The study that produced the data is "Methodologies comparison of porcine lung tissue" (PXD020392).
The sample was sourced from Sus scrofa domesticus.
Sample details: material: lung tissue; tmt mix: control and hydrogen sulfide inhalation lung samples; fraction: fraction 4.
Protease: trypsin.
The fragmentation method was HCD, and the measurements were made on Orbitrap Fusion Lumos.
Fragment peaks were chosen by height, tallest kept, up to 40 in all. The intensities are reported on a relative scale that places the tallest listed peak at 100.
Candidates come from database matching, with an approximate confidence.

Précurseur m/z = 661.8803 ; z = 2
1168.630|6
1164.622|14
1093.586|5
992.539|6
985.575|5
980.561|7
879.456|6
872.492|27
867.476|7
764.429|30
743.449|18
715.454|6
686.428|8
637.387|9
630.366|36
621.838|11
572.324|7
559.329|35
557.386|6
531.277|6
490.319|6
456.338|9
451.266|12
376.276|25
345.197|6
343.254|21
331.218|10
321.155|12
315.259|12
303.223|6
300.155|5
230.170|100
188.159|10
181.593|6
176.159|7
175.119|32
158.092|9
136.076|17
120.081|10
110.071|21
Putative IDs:
- [TMT6plex]-TLDAIELYR: 0.99
PTMs: a TMT 6/10/11-plex tag on the N-terminus | Calculated monoisotopic mass: 1321.7445 Da | Bond coverage: 8 of 8 | Measured neutral mass: 1321.746 Da
Annotated peaks: 175.119 y1 +R | 451.266 y3 +LY | 764.429 y6 +AIE | 879.456 y7 +D | 992.539 y8 +L | 331.218 b1 +[TMT6plex]-T | 559.329 b3 +LD | 630.366 b4 +A | 743.449 b5 +I | 872.492 b6 +E | 985.575 b7 +L | 158.092 y1-17 | 321.155 y2-17 | 303.223 a1 | 715.454 a5 | 300.155 int LDA | 136.076 Y immonium | 230.170 whole tag